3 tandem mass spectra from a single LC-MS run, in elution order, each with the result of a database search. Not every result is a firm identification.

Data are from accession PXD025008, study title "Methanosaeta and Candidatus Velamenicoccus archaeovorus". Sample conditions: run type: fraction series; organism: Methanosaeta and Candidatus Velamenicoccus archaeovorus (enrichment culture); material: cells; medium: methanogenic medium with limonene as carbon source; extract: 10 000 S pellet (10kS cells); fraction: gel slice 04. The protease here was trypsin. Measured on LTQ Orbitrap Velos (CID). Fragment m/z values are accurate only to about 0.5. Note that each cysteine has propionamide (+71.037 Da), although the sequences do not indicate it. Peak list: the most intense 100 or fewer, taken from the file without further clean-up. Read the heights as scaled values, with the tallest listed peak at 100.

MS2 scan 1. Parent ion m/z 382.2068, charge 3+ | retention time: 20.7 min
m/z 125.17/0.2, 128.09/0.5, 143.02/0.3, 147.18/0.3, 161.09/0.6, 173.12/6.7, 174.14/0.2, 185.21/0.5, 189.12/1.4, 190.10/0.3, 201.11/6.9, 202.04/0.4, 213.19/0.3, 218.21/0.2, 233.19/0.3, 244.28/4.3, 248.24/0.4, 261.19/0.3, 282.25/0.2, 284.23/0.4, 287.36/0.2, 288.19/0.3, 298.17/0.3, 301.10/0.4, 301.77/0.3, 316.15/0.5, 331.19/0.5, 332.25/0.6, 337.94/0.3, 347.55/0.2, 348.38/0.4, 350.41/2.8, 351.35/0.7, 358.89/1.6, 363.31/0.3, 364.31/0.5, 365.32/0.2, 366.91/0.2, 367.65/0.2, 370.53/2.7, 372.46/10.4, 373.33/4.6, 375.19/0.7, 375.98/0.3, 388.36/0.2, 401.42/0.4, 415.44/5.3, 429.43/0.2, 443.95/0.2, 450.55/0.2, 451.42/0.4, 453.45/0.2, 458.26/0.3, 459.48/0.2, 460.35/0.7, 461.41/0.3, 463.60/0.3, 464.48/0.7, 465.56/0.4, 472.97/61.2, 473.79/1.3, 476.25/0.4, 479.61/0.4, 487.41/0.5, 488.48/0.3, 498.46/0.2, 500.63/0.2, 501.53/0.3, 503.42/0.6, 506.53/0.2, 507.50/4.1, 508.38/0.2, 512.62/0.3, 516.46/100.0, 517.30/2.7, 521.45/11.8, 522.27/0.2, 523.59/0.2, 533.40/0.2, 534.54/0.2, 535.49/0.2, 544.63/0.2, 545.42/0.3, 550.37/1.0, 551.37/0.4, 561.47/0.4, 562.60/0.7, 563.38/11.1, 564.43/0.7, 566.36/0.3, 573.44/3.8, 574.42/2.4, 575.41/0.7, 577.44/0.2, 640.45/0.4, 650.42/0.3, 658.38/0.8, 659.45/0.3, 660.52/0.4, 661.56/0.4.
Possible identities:
- ISDINDVGRR | 95%
Modified residues: none | Molecular formula: C46H81N17O17 | Precursor error: -0.9 ppm | Bonds covered: 4 of 9 | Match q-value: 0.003
Peak identities: 244.28 -> y(4)^2+; 415.44 -> y(7)^2+; 472.97 -> y(8)^2+; 516.46 -> y(9)^2+; 201.11 -> b(2); 507.50 -> y(9)-H2O^2+; 173.12 -> a(2)

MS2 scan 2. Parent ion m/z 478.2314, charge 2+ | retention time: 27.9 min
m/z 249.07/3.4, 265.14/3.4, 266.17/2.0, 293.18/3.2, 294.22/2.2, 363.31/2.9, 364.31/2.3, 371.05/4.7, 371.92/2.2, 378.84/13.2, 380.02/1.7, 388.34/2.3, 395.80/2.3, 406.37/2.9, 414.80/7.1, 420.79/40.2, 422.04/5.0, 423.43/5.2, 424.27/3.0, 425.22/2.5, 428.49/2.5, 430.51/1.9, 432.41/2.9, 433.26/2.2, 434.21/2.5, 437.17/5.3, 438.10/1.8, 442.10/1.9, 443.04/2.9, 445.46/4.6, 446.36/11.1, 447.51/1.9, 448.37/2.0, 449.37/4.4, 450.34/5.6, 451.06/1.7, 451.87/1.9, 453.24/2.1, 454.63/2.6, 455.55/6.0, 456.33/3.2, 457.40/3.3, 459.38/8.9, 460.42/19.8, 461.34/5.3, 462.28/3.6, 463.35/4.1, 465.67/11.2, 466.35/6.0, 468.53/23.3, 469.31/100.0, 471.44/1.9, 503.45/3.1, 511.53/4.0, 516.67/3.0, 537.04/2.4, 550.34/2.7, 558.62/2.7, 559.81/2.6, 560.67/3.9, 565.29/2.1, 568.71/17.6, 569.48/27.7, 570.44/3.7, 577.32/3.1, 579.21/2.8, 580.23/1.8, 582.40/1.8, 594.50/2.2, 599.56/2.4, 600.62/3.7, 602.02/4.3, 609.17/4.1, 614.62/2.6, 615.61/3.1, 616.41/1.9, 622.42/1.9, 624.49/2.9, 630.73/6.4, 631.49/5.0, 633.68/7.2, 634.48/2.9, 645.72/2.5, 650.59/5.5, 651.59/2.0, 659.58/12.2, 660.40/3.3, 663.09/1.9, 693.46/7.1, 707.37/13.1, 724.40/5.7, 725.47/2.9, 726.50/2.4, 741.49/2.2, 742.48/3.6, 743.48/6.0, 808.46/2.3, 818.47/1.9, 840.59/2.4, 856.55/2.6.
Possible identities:
- M(+15.99)TGFDLQK | 45%
Peak identities: 388.34 -> y(3); 503.45 -> y(4); 650.59 -> y(5); 707.37 -> y(6); 550.34 -> b(5)-H2O; 469.31 -> precursor-H2O^2+; 651.59 -> y(5) 13C

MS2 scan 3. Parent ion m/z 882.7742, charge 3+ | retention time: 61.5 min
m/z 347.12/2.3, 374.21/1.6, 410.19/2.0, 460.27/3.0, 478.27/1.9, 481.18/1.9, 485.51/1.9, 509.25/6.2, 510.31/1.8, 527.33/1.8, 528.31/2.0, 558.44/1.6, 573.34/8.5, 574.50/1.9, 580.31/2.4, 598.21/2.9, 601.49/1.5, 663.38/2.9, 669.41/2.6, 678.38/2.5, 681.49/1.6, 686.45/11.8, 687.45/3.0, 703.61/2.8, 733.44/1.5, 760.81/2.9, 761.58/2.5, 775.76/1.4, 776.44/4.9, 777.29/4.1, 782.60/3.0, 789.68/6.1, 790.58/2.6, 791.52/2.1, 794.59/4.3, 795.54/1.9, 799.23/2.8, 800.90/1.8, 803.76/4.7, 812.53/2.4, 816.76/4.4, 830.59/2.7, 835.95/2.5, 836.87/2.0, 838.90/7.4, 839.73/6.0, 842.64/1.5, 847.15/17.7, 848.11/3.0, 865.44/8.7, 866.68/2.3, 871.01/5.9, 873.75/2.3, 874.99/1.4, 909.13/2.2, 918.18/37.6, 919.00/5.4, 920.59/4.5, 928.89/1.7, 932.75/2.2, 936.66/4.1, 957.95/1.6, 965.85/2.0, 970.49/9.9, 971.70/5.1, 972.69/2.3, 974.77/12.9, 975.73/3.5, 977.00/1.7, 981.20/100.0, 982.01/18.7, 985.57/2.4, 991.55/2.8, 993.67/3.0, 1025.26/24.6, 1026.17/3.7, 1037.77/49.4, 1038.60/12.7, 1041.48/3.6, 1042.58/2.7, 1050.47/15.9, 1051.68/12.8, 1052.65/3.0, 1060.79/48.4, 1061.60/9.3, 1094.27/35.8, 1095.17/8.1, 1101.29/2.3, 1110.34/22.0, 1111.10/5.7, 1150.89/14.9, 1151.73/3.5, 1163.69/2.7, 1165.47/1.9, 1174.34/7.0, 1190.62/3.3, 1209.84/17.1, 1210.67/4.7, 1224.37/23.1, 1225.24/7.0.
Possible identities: no reliable match